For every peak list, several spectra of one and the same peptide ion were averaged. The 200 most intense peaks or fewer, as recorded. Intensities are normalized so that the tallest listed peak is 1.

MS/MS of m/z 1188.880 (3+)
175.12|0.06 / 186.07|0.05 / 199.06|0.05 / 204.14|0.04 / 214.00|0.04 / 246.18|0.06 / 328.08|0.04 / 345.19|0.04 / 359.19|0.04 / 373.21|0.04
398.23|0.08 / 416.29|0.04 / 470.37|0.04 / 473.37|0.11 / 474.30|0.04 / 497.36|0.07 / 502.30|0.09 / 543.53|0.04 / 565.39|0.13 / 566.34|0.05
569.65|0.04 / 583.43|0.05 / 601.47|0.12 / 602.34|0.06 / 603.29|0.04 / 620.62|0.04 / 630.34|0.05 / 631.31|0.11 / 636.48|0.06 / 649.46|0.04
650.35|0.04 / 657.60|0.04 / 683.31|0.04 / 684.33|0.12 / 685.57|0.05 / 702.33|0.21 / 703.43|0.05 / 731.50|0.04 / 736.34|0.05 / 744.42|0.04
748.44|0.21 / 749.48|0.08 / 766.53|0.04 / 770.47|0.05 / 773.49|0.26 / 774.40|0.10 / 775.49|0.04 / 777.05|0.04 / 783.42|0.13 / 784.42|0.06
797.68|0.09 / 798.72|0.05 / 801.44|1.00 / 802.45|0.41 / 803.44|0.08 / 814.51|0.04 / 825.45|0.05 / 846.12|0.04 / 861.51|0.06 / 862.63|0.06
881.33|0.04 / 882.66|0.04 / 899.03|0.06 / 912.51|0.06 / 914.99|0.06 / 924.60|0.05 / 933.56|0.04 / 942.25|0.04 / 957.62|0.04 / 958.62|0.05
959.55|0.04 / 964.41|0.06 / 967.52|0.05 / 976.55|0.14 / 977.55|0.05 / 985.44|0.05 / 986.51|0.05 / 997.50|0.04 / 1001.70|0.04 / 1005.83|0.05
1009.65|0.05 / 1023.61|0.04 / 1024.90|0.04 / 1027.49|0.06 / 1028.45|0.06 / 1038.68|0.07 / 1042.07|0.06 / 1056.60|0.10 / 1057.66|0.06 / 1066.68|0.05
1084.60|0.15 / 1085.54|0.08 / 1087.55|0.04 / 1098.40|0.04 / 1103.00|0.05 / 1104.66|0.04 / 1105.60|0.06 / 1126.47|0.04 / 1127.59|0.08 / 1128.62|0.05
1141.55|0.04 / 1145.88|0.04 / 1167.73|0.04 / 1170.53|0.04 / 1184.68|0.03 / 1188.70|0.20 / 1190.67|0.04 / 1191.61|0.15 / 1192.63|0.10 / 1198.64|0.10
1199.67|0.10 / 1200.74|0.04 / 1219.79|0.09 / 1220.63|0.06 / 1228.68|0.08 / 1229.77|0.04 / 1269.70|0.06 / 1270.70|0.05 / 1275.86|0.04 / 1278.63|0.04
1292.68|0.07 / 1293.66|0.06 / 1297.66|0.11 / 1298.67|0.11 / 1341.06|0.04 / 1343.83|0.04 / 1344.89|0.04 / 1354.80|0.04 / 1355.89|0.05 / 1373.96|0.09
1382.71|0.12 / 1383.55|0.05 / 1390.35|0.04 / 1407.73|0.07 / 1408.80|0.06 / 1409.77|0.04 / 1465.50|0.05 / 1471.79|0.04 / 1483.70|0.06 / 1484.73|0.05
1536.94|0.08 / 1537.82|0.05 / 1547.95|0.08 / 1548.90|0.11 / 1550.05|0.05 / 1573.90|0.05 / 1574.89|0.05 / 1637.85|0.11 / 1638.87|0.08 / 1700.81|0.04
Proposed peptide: ERTDEAVPSVN[Deamidated]VGESEQVTEDTSQDIM[Oxidation]QGGLAR - 70%; or ERTDEAVPSVNVGESEQ[Deamidated]VTEDTSQDIM[Oxidation]QGGLAR - 25%; or ERTDEAVPSVNVGESEQVTEDTSQ[Deamidated]DIM[Oxidation]QGGLAR - 5%
These differ only in where the modification sits.
Peaks accounted for (best match): {"175.12": "y1", "246.18": "y2", "416.29": "y4", "473.37": "y5", "502.30": "b4", "583.43": "y6-H2O", "601.47": "y6", "602.34": "y6 isotope", "631.31": "b5", "684.33": "b6-H2O", "702.33": "b6", "703.43": "b6 isotope", "748.44": "y7", "749.48": "y7 isotope", "773.49": "a7", "783.42": "b7-H2O", "801.44": "b7", "802.45": "b7 isotope", "861.51": "y8", "914.99": "b17++", "967.52": "b9-H2O", "976.55": "y9", "977.55": "y9 isotope", "985.44": "b9", "997.50": "y18++", "1056.60": "a10", "1084.60": "b10", "1085.54": "b10 isotope", "1087.55": "y10-NH3", "1104.66": "y10", "1105.60": "y20++", "1191.61": "y11", "1192.63": "y11 isotope", "1199.67": "b11", "1200.74": "b11 isotope", "1292.68": "y12", "1293.66": "y12 isotope", "1298.67": "b12", "1382.71": "y26++", "1407.73": "y13", "1408.80": "y13 isotope", "1536.94": "y14", "1537.82": "y14 isotope", "1637.85": "y15", "1638.87": "y15 isotope", "1700.81": "b16"}

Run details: Source organism: Zea mays. The data were collected using HCD fragmentation. Fragment m/z values are accurate only to about 0.5.